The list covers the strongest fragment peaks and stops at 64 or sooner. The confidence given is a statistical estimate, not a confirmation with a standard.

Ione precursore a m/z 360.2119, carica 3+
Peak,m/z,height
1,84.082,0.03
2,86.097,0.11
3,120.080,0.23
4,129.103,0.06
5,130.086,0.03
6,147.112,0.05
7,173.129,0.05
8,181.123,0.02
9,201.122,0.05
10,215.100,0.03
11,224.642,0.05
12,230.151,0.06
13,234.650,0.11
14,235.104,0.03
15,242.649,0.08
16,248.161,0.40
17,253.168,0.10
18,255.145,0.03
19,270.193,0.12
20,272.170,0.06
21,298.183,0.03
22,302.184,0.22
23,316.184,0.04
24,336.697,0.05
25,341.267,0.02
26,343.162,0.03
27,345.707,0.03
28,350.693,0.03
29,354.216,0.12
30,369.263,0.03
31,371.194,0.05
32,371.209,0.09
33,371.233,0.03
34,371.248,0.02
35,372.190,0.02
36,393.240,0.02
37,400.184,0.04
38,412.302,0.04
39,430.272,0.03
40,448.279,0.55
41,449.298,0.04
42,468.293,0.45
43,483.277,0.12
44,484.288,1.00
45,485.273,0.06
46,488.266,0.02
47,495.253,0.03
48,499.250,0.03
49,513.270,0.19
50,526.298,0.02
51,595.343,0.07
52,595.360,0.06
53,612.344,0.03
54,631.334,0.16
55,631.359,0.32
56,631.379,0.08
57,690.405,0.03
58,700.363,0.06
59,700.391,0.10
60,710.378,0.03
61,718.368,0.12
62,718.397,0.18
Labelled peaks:
- 147.112: y1 +K
- 248.161: y2 +T
- 181.123: y3^2 +I
- 448.279: y4 +S
- 224.642: y4^2
- 595.343: y5 +F
- 710.378: y6 +D
- 483.277: y8^2 +RV
- 270.193: b2 +IR
- 369.263: b3 +V
- 484.288: b4 +D
- 242.649: b4^2
- 631.359: b5 +F
- 316.184: b5^2
- 718.397: b6 +S
- 129.103: y1-18
- 130.086: y1-17
- 230.151: y2-18
- 430.272: y4-18
- 253.168: b2-17
- 700.391: b6-18
- 350.693: b6-18^2
- 341.267: a3
- 354.216: prec-18^3
- 84.082: imm. K-17
- 86.097: imm. L/I
- 120.080: imm. F
Interpretation: IRVDFSITK
Reliability: 0.99
Formula: C49H83N13O14 | Calculated mass: 1077.6182 Da | Precursor mass error: -4.0 ppm | Matched intensity: 62% | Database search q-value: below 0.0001 | Organism: Homo sapiens | Observed mass: 1077.614 Da

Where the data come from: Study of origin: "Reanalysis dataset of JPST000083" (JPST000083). Sample origin: Homo sapiens. Cleavage enzyme: trypsin. Spectrometer: TripleTOF 5600.